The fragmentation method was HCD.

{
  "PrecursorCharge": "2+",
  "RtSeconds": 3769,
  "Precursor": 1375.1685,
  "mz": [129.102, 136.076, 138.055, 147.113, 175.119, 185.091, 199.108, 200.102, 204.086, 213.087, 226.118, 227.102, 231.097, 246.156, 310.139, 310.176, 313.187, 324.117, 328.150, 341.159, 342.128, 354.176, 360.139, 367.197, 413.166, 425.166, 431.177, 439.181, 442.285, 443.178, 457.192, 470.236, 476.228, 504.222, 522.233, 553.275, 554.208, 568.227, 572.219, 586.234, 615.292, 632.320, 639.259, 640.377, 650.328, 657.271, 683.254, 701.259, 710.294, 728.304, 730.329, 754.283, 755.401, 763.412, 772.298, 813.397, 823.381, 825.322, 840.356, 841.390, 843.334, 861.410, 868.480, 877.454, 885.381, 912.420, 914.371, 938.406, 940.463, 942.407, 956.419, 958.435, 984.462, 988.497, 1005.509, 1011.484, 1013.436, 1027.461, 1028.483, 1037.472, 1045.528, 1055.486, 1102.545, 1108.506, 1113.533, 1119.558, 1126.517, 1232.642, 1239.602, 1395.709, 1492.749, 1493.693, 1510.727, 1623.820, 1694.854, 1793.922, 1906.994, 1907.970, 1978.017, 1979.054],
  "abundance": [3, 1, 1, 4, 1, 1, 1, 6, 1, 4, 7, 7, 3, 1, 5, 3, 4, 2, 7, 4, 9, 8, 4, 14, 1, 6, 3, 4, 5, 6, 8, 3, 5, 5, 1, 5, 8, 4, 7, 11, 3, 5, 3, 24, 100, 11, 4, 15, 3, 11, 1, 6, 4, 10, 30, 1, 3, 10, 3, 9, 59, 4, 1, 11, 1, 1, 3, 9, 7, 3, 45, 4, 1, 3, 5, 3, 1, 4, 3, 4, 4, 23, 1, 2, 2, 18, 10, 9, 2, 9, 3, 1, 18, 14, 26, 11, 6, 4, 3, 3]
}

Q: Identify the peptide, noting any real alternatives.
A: DPETEEAALVAIDYINQNLPWGYK [99%]

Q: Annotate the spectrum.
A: 129.102: y1-H2O, 136.076: imm. Y, 147.113: y1, 185.091: a2, 199.108: int(PE-CO), 213.087: b2, 227.102: int(PE), 231.097: int(ET), 310.139: int(PET-H2O), 310.176: y2, 324.117: b3-H2O, 328.150: int(PET), 341.159: int(PWG), 342.128: b3, 360.139: int(ETE), 367.197: y3, 425.166: b4-H2O, 431.177: int(TEEA), 443.178: b4, 457.192: int(PETE), 470.236: int(INQN), 504.222: int(PWGY), 553.275: y4, 554.208: b5-H2O, 572.219: b5, 586.234: int(PETEE), 650.328: y5, 657.271: int(PETEEA), 683.254: b6-H2O, 701.259: b6, 754.283: b7-H2O, 763.412: y6, 772.298: b7, 825.322: b8-H2O, 843.334: b8, 877.454: y7, 938.406: b9-H2O, 956.419: b9, 988.497: y8-NH3, 1005.509: y8, 1037.472: b10-H2O, 1055.486: b10, 1108.506: b11-H2O, 1119.558: y9, 1126.517: b11, 1232.642: y10, 1239.602: b12, 1395.709: y11, 1493.693: y12-NH3, 1510.727: y12, 1623.820: y13, 1694.854: y14, 1793.922: y15, 1906.994: y16, 1978.017: y17

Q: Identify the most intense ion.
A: Ion y5 is the peak at m/z 650.328: the last 5 residues (PWGYK), charge 1+.

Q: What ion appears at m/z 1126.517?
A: m/z 1126.517 is assigned as b11, that is, the first 11 residues (DPETEEAALVA), charge 1+.

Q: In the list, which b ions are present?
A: b2, b3, b4, b5, b6, b7, b8, b9, b10, b11 and b12.

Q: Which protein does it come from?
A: Alpha-2-HS-glycoprotein (AHSG, P02765), residues 34 to 57.